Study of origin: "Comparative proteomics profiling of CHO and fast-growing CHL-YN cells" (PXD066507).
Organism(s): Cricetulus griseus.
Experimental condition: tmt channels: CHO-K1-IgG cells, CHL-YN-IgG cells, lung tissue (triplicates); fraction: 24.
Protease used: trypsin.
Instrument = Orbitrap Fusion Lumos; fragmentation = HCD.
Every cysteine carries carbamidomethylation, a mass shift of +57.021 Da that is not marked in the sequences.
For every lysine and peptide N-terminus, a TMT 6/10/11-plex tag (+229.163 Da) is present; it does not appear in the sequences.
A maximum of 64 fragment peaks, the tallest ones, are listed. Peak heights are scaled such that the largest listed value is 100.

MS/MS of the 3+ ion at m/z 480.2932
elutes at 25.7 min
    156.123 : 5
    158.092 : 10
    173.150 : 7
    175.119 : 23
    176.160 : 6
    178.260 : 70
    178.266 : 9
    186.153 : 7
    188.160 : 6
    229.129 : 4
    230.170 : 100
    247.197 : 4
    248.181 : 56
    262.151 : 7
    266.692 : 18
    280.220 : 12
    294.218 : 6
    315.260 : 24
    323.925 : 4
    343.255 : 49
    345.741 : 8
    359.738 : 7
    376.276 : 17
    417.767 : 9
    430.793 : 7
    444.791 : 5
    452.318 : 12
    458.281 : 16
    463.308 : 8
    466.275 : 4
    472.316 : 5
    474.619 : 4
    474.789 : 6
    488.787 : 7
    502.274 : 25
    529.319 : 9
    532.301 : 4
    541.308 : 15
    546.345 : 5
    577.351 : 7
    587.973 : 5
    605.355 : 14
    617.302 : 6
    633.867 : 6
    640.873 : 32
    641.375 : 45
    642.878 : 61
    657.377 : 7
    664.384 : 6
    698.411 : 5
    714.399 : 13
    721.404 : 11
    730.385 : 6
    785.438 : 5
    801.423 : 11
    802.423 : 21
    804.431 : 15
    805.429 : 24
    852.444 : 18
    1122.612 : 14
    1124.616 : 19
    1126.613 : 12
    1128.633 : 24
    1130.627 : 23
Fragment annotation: y1 +K 376.276; y2 +S 463.308; y3 +N 577.351; y4 +S 664.384; y5 +G 721.404; y6 +M 852.444; b1++ +K 294.218; b2++ +M 359.738; b5++ +GSN 488.787; b6++ +S 532.301; parent-NH3+++ 474.619; tag ion 230.170
Top hit: KMGSNSK
P(correct): 90%
PTMs: only the fixed ones | Formula: C53[13C]12H114N13[15N]3O17S | Calculated monoisotopic mass: 1437.8582 Da | Precursor error: -0.3 ppm | Backbone bonds with an ion: 6 of 6 | Observed mass: 1437.858 Da